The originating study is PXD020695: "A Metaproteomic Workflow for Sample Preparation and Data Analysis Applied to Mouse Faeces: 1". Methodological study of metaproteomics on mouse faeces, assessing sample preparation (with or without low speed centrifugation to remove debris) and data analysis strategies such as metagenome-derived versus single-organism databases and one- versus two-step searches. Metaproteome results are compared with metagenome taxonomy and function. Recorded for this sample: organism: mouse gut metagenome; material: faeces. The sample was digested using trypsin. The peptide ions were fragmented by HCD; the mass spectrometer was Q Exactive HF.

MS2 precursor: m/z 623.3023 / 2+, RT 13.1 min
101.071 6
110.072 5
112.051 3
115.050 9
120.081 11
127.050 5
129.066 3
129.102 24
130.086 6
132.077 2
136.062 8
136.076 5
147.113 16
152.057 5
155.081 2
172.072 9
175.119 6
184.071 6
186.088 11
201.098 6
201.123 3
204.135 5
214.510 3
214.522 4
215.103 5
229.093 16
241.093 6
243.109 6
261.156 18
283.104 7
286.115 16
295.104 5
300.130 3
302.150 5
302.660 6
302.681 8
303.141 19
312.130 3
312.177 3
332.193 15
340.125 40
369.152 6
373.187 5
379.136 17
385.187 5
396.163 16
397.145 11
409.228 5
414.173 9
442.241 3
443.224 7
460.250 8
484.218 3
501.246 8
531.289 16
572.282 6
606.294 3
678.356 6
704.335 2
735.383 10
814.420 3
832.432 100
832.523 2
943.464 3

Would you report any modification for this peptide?
No, nothing to report.

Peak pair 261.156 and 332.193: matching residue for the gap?
The step is 71.037; alanine (A) has residue mass 71.037 and matches it.

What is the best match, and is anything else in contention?
GGGGGQPGFAQAGGK (0.99)

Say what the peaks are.
147.113	y1
204.135	y2
261.156	y3
332.193	y4
460.250	y5
531.289	y6
678.356	y7
735.383	y8
832.432	y9
115.050	b2
172.072	b3
229.093	b4
286.115	b5
414.173	b6
129.102	y1-H2O
130.086	y1-NH3
443.224	y5-NH3
943.464	y10-NH3
396.163	b6-H2O
397.145	b6-NH3
201.098	a4
129.066	int(AG)
155.081	int(PG)
186.088	int(GQ)
243.109	int(GGQ)
300.130	int(GGGQ)
302.150	int(PGF)
373.187	int(PGFA)
501.246	int(PGFAQ)
572.282	int(PGFAQA)
101.071	immonium Q
120.081	immonium F

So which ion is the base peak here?
That's y9 at m/z 832.432, in other words the last 9 residues (PGFAQAGGK), charge 1+.